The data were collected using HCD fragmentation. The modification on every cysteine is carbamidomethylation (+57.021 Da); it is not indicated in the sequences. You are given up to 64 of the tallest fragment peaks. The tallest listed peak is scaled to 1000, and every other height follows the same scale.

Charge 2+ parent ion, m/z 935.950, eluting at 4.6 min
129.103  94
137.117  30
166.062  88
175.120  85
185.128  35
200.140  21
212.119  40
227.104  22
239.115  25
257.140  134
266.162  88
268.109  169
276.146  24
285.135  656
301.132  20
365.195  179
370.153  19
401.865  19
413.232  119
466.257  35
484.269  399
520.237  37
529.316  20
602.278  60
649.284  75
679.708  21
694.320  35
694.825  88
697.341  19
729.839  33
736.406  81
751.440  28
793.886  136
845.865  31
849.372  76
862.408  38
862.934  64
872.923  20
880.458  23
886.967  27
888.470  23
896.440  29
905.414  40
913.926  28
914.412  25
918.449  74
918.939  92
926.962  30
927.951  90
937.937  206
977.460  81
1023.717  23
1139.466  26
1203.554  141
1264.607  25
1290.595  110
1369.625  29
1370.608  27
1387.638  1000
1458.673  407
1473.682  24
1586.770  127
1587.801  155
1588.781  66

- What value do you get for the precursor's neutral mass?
  In daltons, 1869.885, from (m/z − 1.00728) × 2.

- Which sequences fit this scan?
  FHKAPSPEKAEEESER (99%)

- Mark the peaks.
  y12 = 1387.64, b2 = 285.14, y13 = 1458.67, b4 = 484.27, y10 = 1203.55, y14 2+ = 793.89, a2 = 257.14, y14 = 1586.77, b3 = 413.23, y11 = 1290.60, int. HK = 266.16, y1 = 175.12, y8 = 977.46, y7 = 849.37, y5 = 649.28, y10 2+ = 602.28, y15 2+ = 862.41, y4 = 520.24, y12 2+ = 694.32, b4-H2O = 466.26, y13 2+ = 729.84, precursor-H2O 2+ = 926.96, y12-H2O = 1369.63, y12-NH3 = 1370.61, int. PE = 227.10, int. KA = 200.14